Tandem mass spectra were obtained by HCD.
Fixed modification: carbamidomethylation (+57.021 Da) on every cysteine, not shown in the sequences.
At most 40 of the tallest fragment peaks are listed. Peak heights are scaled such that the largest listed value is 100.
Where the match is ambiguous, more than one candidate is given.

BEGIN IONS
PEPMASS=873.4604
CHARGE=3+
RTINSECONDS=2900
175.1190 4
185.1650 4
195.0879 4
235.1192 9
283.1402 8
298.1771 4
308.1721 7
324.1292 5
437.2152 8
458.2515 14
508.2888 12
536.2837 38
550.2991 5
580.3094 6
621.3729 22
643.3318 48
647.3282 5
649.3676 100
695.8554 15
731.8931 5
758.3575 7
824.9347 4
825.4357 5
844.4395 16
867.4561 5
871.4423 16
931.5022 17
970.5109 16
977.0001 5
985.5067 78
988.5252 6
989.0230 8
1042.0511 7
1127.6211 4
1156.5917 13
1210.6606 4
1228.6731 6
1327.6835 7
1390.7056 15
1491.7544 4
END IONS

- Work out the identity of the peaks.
  175.1190 y(1), 458.2515 y(3), 643.3318 y(5), 758.3575 y(6), 871.4423 y(7), 970.5109 y(8), 1156.5917 y(9), 647.3282 y(10)++, 1390.7056 y(11), 695.8554 y(11)++, 1491.7544 y(12), 844.4395 y(14)++, 985.5067 y(17)++, 1042.0511 y(18)++, 536.2837 b(5), 649.3676 b(6), 931.5022 b(9), 1127.6211 b(11), 1228.6731 b(12), 731.8931 b(14)++, 824.9347 b(15)++, 988.5252 b(18)++, 977.0001 y(17)-NH3++, 1210.6606 b(12)-H2O, 185.1650 a(2), 508.2888 a(5), 621.3729 a(6), 867.4561 precursor-H2O+++, 195.0879 int GH, 235.1192 int PH, 283.1402 int PGQ, 298.1771 int PVT, 308.1721 int GHI, 324.1292 int Q[Deamidated]GH, 437.2152 int LQ[Deamidated]GH, 580.3094 int PGQPVT, 825.4357 b(15)++ iso1, 989.0230 b(18)++ iso1

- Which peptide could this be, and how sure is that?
  1. VLQ[Deamidated]GHIPGQPVTPHWVLDGQPWR [99%]

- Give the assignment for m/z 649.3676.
  That peak, m/z 649.3676, is b(6): the first 6 residues (VLQGHI), charge 1+.

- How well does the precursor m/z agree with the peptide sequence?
  The m/z calculates to 873.4591, so the error is +1.5 ppm.